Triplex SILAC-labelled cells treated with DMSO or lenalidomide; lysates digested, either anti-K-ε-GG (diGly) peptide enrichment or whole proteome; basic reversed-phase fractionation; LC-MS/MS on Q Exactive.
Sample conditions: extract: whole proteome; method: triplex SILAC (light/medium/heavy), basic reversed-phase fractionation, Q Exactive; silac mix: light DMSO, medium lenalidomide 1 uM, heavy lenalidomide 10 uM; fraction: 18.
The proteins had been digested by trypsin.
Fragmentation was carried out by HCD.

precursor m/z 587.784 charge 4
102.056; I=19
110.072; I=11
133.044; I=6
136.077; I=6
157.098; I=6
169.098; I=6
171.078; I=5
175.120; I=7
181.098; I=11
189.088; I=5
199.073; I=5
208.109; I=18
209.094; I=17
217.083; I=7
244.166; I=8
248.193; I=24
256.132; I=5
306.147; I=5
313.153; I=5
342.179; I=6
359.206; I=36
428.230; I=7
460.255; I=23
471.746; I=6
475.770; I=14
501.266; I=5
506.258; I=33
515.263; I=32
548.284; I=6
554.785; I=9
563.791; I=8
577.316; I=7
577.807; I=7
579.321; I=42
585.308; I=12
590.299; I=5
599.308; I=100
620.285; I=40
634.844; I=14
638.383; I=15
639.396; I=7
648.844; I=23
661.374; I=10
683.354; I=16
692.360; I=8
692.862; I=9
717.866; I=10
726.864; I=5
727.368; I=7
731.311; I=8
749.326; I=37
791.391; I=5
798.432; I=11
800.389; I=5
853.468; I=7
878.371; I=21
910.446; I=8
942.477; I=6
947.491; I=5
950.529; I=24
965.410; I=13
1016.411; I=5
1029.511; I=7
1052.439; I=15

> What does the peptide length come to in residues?
21 residues.

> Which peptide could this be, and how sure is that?
1. RVYELHGSSPAVSSEEC(+57.02)TPSR	99%

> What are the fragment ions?
y1 +R = 175.120 | y3 +PS = 359.206 | y4 +T = 460.255 | y5 +C(+57.02) = 620.285 | y6 +E = 749.326 | y7 +E = 878.371 | y8 +S = 965.410 | y9 +S = 1052.439 | b4 = 548.284 | b5 +L = 661.374 | b6 +H = 798.432 | b7^2 +G = 428.230 | b8 +S = 942.477 | b8^2 = 471.746 | b9 +S = 1029.511 | b9^2 = 515.263 | b10^2 +P = 563.791 | b11^2 +A = 599.308 | b12^2 +V = 648.844 | b13^2 +S = 692.360 | b15^2 +SE = 800.389 | y3-NH3 = 342.179 | y6-H2O = 731.311 | b9-H2O^2 = 506.258 | b10-H2O^2 = 554.785 | b11-H2O^2 = 590.299 | b13-H2O^2 = 683.354 | b14-H2O^2 = 726.864 | b14-NH3^2 = 727.368 | b15-H2O^2 = 791.391 | int. PA = 169.098 | int. SE-CO = 189.088 | int. SE-H2O = 199.073 | int. SE = 217.083 | int. SPA = 256.132 | E immonium = 102.056 | H immonium = 110.072 | C(cam) immonium = 133.044 | Y immonium = 136.077 | b13^2 isotope = 692.862

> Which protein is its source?
Kinesin-like protein KIF14 (KIF14, Q15058), residues 1624 to 1644.

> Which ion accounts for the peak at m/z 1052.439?
The ion y9 gives the peak at m/z 1052.439; it corresponds to the last 9 residues (SSEECTPSR), charge 1+.